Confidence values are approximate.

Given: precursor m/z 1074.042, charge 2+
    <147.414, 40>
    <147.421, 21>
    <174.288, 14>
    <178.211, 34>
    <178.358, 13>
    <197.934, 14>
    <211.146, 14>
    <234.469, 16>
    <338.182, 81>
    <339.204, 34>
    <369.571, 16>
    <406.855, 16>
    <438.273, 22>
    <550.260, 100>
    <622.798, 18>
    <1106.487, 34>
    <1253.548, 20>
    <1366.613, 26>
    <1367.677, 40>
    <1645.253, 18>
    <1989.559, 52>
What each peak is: y2 +YR (338.182); y4 +PD (550.260); y10 (1106.487); y11 +F (1253.548); y12 +L (1366.613); PLQ internal (339.204)
Putative peptide: ETPLQVILFQGNAADPDYR, probability 90%
Chemical formula: C96H147N25O31
Calculated monoisotopic mass: 2146.0695 Da
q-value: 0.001
From protein: Small RNA 2'-O-methyltransferase (LOC113494504, A0A7E5VK56)
Position in protein: 140-158
Protein's organism: Trichoplusia ni
Observed mass: 2146.069 Da

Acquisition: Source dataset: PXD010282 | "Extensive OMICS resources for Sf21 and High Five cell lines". Species in the dataset: Spodoptera frugiperda and Trichoplusia ni. Sample conditions: strain: High Five; material: cells; extract: tryptic peptides, high pH reversed-phase prefractionated; method: MaxQuant Andromeda peak list, HCD FTMS. Proteins were digested with trypsin. Multiply charged fragments may be listed at their singly charged m/z, since the data were charge-deconvoluted.